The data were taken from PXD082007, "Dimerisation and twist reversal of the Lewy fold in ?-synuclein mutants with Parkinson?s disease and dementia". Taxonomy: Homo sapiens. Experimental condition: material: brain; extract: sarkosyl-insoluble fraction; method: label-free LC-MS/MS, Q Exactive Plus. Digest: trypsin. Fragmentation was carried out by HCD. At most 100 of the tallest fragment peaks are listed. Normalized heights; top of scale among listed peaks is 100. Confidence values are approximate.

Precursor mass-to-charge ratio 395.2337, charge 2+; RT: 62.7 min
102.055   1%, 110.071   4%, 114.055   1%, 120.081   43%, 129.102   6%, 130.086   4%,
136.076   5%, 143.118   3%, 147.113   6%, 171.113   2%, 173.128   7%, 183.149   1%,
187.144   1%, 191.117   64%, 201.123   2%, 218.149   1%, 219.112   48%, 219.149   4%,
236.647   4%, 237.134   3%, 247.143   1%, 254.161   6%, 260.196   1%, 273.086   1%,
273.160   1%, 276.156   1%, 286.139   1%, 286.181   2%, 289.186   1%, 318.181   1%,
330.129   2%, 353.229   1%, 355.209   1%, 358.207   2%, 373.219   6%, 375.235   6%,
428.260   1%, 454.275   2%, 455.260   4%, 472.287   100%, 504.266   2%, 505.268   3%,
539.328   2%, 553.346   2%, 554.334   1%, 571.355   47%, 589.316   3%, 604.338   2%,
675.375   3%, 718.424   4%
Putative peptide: AFKQPAK
Certainty: moderate
Alternative assignments: -
Ion assignments:
120.081 imm. F
129.102 y1-H2O+
130.086 y1-NH3+
147.113 y1+
191.117 a2+
201.123 y2-NH3+
218.149 y2+
219.112 b2+
286.181 y5++
554.334 y5-NH3+
571.355 y5+
718.424 y6+